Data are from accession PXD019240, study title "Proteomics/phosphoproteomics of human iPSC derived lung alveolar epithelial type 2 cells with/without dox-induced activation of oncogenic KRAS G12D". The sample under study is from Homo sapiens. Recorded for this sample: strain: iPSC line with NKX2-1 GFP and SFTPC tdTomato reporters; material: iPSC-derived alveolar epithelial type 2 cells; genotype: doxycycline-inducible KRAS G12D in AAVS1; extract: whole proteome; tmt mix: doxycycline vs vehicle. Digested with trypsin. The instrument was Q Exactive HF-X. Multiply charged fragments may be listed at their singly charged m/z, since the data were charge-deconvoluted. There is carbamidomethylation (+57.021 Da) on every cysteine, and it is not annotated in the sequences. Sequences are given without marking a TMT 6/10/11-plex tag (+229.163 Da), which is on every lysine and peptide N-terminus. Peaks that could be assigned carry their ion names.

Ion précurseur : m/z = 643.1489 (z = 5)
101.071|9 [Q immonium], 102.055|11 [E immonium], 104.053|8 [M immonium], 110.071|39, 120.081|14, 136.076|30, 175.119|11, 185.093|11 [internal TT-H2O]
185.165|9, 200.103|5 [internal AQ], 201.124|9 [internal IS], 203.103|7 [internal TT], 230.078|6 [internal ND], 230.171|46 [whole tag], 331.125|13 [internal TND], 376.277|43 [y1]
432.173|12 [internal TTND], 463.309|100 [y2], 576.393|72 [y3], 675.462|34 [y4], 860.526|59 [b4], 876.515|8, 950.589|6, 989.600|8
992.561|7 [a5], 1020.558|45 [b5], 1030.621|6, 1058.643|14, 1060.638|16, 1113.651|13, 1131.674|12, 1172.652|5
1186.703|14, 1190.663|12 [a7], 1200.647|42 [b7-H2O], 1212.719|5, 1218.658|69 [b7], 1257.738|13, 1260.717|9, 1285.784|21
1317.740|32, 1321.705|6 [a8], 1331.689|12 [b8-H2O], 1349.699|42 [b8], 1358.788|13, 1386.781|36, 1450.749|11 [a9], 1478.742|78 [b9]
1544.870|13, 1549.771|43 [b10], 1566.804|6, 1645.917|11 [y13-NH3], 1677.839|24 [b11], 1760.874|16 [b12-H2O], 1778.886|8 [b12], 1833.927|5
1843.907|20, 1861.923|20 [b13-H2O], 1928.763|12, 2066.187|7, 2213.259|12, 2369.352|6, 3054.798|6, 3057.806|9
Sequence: SKADCPTMEAQTTLTTNDIVISK
Probability correct: 0.99
Close rivals: -
PTMs: only the fixed ones; Molecular formula: C128[13C]12H238N31[15N]3O46S2; Error: -0.1 ppm; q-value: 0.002; Species: Homo sapiens; Observed mass: 3210.708 Da; Order not shown by the fragments: S1-D4, P6-T7, T13-I19